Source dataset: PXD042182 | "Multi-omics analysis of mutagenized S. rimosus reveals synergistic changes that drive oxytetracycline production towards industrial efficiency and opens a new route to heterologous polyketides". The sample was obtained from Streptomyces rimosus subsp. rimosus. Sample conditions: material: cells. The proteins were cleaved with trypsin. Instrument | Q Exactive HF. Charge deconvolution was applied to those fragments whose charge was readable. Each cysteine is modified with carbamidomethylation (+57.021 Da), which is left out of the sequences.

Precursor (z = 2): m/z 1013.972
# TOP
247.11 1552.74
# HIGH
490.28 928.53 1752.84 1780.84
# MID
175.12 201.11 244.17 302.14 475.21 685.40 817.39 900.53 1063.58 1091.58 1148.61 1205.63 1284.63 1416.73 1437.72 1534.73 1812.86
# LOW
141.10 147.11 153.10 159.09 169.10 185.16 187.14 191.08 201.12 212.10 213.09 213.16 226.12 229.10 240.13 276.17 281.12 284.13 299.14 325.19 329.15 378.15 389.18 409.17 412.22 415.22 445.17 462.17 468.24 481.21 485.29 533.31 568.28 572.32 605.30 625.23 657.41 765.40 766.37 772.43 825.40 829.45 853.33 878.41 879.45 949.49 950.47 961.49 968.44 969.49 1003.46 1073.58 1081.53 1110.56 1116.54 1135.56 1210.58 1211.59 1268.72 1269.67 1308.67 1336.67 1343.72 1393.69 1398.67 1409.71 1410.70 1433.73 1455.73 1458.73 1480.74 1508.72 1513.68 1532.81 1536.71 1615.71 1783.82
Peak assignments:
201.12	int IS
213.09	int DP
229.10	y2-H2O
247.11	y2
378.15	y3
475.21	y4
485.29	b5
572.32	b6
657.41	a7
685.40	b7
772.43	b8
825.40	b17++
829.45	b9
900.53	a10
928.53	b10
1063.58	a11
1073.58	b11-H2O
1091.58	b11
1148.61	b12
1205.63	b13
1308.67	a14
1336.67	b14
1437.72	b15
1534.73	b16-H2O
1552.74	b16
1752.84	a18
1780.84	b18
Peptide: RGGTISISGVYGGMTDPMPM
How sure: 0.99
Modified residues: none | Elemental formula: C85H139N23O28S3 | Share of listed intensity explained: 64% | Bond coverage: 14 of 19 | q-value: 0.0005 | Protein: Formaldehyde dismutase (fdm1, A0ABY3YVS7) | Residues: 307-326 | Taxon: Streptomyces rimosus | Neutral mass: 2025.929 Da | Termini: one end was not made by the enzyme | Residues the ladder does not order: R1-I5, P19-M20